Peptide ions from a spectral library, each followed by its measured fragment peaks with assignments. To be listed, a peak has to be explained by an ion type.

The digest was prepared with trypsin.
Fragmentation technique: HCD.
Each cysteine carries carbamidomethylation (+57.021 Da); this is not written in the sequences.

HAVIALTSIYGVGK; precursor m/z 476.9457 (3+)
110.07 21 immonium H
129.10 23 y1-18
136.08 23 immonium Y
204.13 50 y2
209.10 25 b2
360.22 15 y4
421.26 22 b4
470.94 21 precursor-18^3+
492.29 100 b5
523.28 63 y5
636.37 16 y6
723.40 21 y7
Estimated confidence: almost certain, 99%

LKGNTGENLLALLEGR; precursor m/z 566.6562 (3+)
157.13 11 int(LA-28)
158.09 4 y1-17
175.12 7 y1
185.13 11 int(LA)
199.18 4 int(LL-28)
200.14 3 int(NL-28)
215.12 3 y2-17
227.17 4 int(LL)
228.13 3 int(NL)
232.14 20 y2
243.13 4 int(LE)
294.18 3 y5^2+
298.21 4 int(LLA)
344.16 3 y3-17
361.18 24 y3
407.71 5 b8^2+
455.24 4 b9-18^2+
455.73 5 b9-17^2+
464.25 8 b9^2+
474.27 46 y4
556.31 4 b11^2+
587.35 44 y5
658.39 100 y6
700.36 6 b7
771.47 31 y7
797.37 4 b8-17
814.40 26 b8
899.49 4 a9
910.47 5 b9-17
927.49 30 b9
1040.57 3 b10
1111.61 8 b11
Estimated confidence: highly likely, 95%

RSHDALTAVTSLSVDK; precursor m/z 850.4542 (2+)
129.10 29 y1-18
130.09 26 y1-17
147.11 44 y1
201.12 13 int(VT)
244.13 13 y2-18
262.14 100 y2
361.21 31 y3
381.20 11 b3
417.71 45 b8-18^2+
426.72 54 b8^2+
448.24 57 y4
476.25 37 b9^2+
479.20 14 b4-17
496.23 86 b4
517.77 31 b10-18^2+
526.78 25 b10^2+
567.26 17 b5
617.83 11 b12-18^2+
648.36 17 y6
652.35 11 a6
661.35 26 b13-18^2+
680.35 23 b6
749.40 25 y7
777.40 12 b15^2+
777.90 14 b15^2+ iso1
781.39 19 b7
824.44 12 a8
841.45 21 precursor-18^2+
852.43 52 b8
923.50 27 a9
951.50 50 b9
1052.55 17 b10
1111.59 11 a11
1121.57 17 b11-18
1139.58 18 b11
1204.68 16 y12
1224.67 24 a12
1252.66 22 b12
1311.69 11 a13
1321.68 16 b13-18
1322.69 16 b13-18 iso1
1339.70 15 b13
1410.77 21 a14
1411.77 23 a14 iso1
1438.77 18 b14
1553.79 16 b15
1554.79 18 b15 iso1
Estimated confidence: almost certain, 99%